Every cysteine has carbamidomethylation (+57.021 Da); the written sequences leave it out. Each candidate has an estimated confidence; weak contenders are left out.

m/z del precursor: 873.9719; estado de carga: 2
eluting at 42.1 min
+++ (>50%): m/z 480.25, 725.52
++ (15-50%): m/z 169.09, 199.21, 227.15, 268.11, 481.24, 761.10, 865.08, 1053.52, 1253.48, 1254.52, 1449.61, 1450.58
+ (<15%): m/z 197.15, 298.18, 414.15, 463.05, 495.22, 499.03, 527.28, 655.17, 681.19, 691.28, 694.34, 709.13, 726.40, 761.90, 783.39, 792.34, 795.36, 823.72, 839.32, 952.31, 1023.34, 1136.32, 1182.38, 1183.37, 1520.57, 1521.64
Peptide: LIAPVAEEETTIPNNK[+8.0142] [very strong]
Modified residues: a heavy SILAC label on K16
Formula: C70[13C]6H127N17[15N]2O27
Theoretical neutral mass: 1745.9291 Da
Error: +0.1 ppm
Matched intensity: 65%
Bonds covered: 7 of 15
Precursor neutral mass: 1745.929 Da
Residues whose order the peaks leave open: P4-V5, T10-I12, P13-K16
Annotation: y4 = 480.25 | y7 = 795.36 | y9++ = 527.28 | y10 = 1182.38 | y11 = 1253.48 | y13 = 1449.61 | y13++ = 725.52 | y14 = 1520.57 | y14++ = 761.10 | b2 = 227.15 | b3 = 298.18 | b9 = 952.31 | a2 = 199.21 | y6 or b7 = 694.34 | y9 or b10 = 1053.52 | precursor-H2O++ = 865.08 | y4 13C = 481.24 | y13 13C = 1450.58 | y14 13C = 1521.64

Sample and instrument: Organism(s): Sus scrofa domesticus. Conditions of this sample: material: articular cartilage explant; medium: SILAC DMEM with 10% dialyzed FBS, heavy arginine and lysine. Proteins were cut into peptides with trypsin. Fragmentation was carried out by HCD, with Orbitrap Fusion Lumos as the instrument. Low-resolution MS/MS; allow 0.5 m/z on fragment masses.